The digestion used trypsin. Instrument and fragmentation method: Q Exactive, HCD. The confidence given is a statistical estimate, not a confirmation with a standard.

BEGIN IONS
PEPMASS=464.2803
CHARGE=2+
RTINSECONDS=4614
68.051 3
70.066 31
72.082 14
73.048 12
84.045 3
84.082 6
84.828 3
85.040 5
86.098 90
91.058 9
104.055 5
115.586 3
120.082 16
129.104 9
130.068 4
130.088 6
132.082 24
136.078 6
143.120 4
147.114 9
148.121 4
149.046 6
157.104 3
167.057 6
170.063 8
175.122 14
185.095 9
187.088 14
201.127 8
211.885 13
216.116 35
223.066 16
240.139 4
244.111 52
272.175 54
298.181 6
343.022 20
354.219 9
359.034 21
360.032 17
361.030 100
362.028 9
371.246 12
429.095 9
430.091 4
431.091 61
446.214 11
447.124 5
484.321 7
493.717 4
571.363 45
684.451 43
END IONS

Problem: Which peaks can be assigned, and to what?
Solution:
m/z 175.122: y1+ +R
m/z 371.246: y3+ +PV
m/z 484.321: y4+ +L
m/z 571.363: y5+ +S
m/z 684.451: y6+ +L
m/z 244.111: b2+ +GW
m/z 354.219: y3-NH3+
m/z 216.116: a2+
m/z 298.181: int(SLP)
m/z 70.066: Imm-P
m/z 72.082: Imm-V
m/z 86.098: Imm-L/I

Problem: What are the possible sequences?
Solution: GWLSLPVR
Conf.: high